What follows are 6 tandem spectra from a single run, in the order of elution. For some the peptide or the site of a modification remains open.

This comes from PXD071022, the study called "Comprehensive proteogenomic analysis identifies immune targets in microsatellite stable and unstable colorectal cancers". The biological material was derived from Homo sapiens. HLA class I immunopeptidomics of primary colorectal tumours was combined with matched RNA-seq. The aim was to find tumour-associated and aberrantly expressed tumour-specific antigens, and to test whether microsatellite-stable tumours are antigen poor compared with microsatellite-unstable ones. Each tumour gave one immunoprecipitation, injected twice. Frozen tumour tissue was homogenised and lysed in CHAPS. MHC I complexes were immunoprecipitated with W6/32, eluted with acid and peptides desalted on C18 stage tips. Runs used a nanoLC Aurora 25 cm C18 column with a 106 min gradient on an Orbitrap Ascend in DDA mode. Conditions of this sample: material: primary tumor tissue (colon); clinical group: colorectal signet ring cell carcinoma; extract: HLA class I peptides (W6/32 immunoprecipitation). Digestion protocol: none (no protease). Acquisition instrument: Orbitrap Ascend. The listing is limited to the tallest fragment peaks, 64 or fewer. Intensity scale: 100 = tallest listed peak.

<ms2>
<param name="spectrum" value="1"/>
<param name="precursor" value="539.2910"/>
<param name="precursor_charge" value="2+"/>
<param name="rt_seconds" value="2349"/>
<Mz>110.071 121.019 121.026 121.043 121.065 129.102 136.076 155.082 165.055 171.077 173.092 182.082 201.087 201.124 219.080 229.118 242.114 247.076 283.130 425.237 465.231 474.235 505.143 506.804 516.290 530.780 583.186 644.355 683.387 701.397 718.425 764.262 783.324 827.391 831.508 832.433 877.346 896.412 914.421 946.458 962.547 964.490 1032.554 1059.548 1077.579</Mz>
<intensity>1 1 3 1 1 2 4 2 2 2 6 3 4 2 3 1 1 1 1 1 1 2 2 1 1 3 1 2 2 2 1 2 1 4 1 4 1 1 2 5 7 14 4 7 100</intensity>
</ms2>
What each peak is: 219.080 (a2) | 229.118 (y2-NH3) | 247.076 (b2) | 465.231 (b8-NH3^2+) | 530.780 (precursor-NH3^2+) | 644.355 (b5) | 701.397 (y6-NH3) | 718.425 (y6) | 831.508 (y7) | 832.433 (b7) | 962.547 (y8) | 1077.579 (precursor)
Likeliest peptide: DMLRKSTNL (confidence 0.70); or DMIRKSTNL (confidence 0.20)
These differ only by I and L, which have the same mass.

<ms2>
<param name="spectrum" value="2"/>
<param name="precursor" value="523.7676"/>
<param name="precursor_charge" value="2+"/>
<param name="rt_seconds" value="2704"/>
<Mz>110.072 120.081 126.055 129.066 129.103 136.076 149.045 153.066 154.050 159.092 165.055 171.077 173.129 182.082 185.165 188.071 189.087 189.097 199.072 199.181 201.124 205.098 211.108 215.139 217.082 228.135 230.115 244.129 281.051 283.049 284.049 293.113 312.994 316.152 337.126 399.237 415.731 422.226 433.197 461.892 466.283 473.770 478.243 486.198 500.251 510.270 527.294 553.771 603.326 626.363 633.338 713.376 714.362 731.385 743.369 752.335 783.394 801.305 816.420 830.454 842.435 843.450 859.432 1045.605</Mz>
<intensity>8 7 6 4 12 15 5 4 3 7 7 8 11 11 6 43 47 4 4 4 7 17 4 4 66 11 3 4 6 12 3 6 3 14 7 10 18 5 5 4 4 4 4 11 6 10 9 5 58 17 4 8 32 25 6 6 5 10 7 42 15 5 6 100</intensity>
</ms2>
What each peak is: 159.092 (Imm-W) | 189.087 (a2) | 199.072 (b2-H2O) | 205.098 (y1) | 217.082 (b2) | 228.135 (internal-VQ) | 316.152 (b3) | 415.731 (y8^2+) | 603.326 (y6) | 714.362 (y7-NH3) | 731.385 (y7) | 743.369 (b8) | 830.454 (y8) | 842.435 (b9)
Likeliest peptide: SEVQGKGGVW (confidence 0.99)
Protein's organism: Homo sapiens | Stretches of unproven order: S1-E2, G5-G8

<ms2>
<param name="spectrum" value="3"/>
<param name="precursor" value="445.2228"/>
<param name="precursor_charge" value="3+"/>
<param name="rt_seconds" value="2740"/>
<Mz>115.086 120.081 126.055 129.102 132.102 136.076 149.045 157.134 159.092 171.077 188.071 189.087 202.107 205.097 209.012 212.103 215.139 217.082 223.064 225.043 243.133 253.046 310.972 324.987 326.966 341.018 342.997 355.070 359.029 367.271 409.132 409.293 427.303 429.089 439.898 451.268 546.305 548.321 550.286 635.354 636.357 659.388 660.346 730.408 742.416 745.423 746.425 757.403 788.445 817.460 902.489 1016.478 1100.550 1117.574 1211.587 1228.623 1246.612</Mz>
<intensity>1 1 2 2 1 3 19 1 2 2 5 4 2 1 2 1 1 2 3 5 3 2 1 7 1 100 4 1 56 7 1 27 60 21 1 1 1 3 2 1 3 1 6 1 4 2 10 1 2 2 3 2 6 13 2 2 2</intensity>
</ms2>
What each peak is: 159.092 (Imm-W) | 189.087 (a2) | 205.097 (y1) | 217.082 (b2) | 550.286 (y9-H2O^2+) | 660.346 (y5) | 788.445 (y6) | 902.489 (y7) | 1016.478 (b9) | 1100.550 (y9-NH3) | 1117.574 (y9) | 1228.623 (y10-H2O) | 1246.612 (y10)
Likeliest peptide: SENTNKGRELW (confidence 0.90)
Protein's organism: Homo sapiens | Stretches of unproven order: N3-T4, G7-E9

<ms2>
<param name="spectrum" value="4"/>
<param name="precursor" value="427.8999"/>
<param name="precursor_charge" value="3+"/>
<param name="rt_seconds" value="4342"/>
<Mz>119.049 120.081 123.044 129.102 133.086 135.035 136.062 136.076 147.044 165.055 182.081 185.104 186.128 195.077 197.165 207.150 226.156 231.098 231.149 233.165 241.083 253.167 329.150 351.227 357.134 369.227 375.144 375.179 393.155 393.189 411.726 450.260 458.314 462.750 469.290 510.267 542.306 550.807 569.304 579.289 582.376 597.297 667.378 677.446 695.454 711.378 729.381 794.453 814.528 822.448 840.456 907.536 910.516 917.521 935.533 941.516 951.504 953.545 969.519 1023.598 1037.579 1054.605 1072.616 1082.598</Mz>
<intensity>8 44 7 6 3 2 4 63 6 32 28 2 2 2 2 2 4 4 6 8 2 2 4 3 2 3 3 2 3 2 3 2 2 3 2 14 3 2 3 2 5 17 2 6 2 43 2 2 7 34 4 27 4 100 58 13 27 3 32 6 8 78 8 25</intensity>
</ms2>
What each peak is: 120.081 (Imm-F) | 136.076 (Imm-Y) | 182.081 (y1) | 231.098 (a2) | 241.083 (b2-H2O) | 329.150 (y2) | 411.726 (b7-H2O^2+) | 469.290 (internal-RSPK) | 510.267 (b4-H2O) | 550.807 (b9^2+) | 597.297 (b5-H2O) | 667.378 (y5) | 822.448 (b7-H2O) | 840.456 (b7) | 910.516 (y7) | 935.533 (b8-H2O) | 953.545 (b8) | 1023.598 (y8) | 1082.598 (b9-H2O)
Likeliest peptide: EELRSPKLFY (confidence 0.99)
Protein's organism: Homo sapiens | Stretches of unproven order: R4-S5, P6-K7

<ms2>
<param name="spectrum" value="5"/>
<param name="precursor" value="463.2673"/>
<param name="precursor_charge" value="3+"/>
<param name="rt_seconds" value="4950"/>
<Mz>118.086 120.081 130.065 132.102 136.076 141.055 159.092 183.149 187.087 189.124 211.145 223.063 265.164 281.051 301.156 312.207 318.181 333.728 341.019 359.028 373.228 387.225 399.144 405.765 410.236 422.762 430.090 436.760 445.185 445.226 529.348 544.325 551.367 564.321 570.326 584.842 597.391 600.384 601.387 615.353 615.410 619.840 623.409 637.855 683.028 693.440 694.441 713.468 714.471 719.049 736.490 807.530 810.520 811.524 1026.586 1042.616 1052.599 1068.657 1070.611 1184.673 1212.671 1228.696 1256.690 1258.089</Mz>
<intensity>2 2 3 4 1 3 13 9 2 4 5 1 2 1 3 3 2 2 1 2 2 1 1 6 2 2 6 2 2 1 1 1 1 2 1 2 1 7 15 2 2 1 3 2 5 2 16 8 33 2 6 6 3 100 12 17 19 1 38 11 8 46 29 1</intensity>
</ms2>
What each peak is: 132.102 (y1) | 136.076 (Imm-Y) | 159.092 (Imm-W) | 183.149 (a2) | 211.145 (b2) | 318.181 (y2) | 387.225 (b6^2+) | 436.760 (b7^2+) | 615.353 (y5) | 619.840 (b10-H2O^2+) | 637.855 (y10^2+) | 1042.616 (a9) | 1052.599 (b9-H2O) | 1070.611 (b9) | 1228.696 (a10) | 1256.690 (b10)
Likeliest peptide: LPYRRSVPTWL (confidence 0.99)
Protein's organism: Homo sapiens | Stretches of unproven order: Y3-S6, P8-T9
Apparently also in the isolation window: LPLARLAAV, 2+, precursor 462.31. Ions: 118.086 (y1) | 189.124 (y2) | 529.348 (y5) | 551.367 (b5) | 600.384 (y6) | 713.468 (y7) | 810.520 (y8)

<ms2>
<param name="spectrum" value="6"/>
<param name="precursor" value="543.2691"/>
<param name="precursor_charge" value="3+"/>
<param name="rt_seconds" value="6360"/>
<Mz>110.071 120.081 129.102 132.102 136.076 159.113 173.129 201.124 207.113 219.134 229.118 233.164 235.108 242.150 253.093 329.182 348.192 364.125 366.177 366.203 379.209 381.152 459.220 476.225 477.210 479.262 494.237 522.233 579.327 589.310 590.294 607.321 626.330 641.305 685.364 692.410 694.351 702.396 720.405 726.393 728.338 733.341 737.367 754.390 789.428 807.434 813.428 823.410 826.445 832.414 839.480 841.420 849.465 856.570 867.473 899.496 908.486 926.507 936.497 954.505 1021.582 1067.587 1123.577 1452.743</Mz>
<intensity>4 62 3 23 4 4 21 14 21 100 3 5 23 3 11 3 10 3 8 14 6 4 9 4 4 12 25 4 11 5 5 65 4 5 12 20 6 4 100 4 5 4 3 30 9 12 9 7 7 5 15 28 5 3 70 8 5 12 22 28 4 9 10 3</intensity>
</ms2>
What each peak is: 120.081 (Imm-F) | 136.076 (Imm-Y) | 685.364 (y10^2+) | 733.341 (y5) | 832.414 (y6) | 1123.577 (y8)
Likeliest peptide: EEFVYKVWEGRW (confidence 0.90)
Protein's organism: Homo sapiens | Stretches of unproven order: F3-V4, Y5-K6, W8-W12